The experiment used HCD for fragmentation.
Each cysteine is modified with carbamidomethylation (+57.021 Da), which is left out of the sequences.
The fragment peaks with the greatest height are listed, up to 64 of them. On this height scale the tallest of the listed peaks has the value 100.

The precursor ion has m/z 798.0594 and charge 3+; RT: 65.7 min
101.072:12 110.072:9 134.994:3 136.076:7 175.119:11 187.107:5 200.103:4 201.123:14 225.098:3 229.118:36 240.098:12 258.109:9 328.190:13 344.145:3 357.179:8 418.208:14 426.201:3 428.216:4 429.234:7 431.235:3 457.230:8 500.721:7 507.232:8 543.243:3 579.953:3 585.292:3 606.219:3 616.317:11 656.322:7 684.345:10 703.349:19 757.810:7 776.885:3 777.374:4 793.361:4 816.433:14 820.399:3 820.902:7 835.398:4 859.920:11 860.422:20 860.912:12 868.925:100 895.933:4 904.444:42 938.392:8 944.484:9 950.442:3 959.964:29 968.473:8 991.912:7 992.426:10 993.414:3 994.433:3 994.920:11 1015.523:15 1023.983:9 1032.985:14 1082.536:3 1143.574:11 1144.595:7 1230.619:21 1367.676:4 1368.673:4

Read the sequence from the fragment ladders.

For precursor m/z 798.0594 and charge 3+: neutral mass 2391.156 Da.

y ladder as read from the C-terminus, with water plus a proton (19.018) as the base:
y1 175.119: +156.101 = R
y3 431.235: +256.116 = a gap consistent with Q + Q
y5 616.317: +185.082 = a gap consistent with A + N, or G + Q
y6 703.349: +87.032 = S
y7 816.433: +113.084 = L/I
y8 944.484: +128.051 = Q
y9 1015.523: +71.039 = A
y10 1143.574: +128.051 = Q
y11 1230.619: +87.045 = S
y12 1367.676: +137.057 = H
Between the last y ion and the whole peptide (MH+): 1024.49 = a gap that this step does not resolve

We read the b series from the N-terminus, starting from a proton (1.007):
b2 229.118: +228.111 = a gap consistent with D + L/I, or E + V, or M + P
b3 328.190: +99.072 = V
b4 457.230: +129.040 = E
b5 585.292: +128.062 = Q
b6 656.322: +71.030 = A

The complement of y 1367.676 lies 369.17 from b 656.322: a gap that this step does not resolve

From these steps alone: (228.111 Da)VEQA(369.17 Da)HSQAQLS(185.082 Da)(256.116 Da)R. Any L could be I.

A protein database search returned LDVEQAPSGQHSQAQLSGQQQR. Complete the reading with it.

LD weighs 228.111, for the gap of 228.111.
PSGQ weighs 369.165, for the gap of 369.17.
GQ weighs 185.080, for the gap of 185.082.
QQ weighs 256.117, for the gap of 256.116.
The peptide's calculated mass is 2391.153 Da.

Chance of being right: 0.99
Interpreted peaks: 175.119 y_1 +R; 431.235 y_3 +QQ; 616.317 y_5 +GQ; 703.349 y_6 +S; 816.433 y_7 +L; 944.484 y_8 +Q; 1015.523 y_9 +A; 1143.574 y_10 +Q; 1230.619 y_11 +S; 1367.676 y_12 +H; 684.345 y_12^2; 776.885 y_14^2 +GQ; 820.399 y_15^2 +S; 868.925 y_16^2 +P; 904.444 y_17^2 +A; 968.473 y_18^2 +Q; 1032.985 y_19^2 +E; 1082.536 y_20^2 +V; 229.118 b_2 +LD; 328.190 b_3 +V; 457.230 b_4 +E; 585.292 b_5 +Q; 656.322 b_6 +A; 859.920 y_16-H2O^2; 860.422 y_16-NH3^2; 895.933 y_17-NH3^2; 959.964 y_18-NH3^2; 1023.983 y_19-H2O^2; 201.123 a_2; 429.234 a_4; 200.103 internal-QA; 225.098 internal-HS; 240.098 internal-EQ-H2O; 258.109 internal-EQ; 344.145 internal-DVE; 357.179 internal-VEQ; 426.201 internal-EQAP; 428.216 internal-VEQA; 507.232 internal-PSGQH; 101.072 Imm-Q; 110.072 Imm-H; 1368.673 y_12+i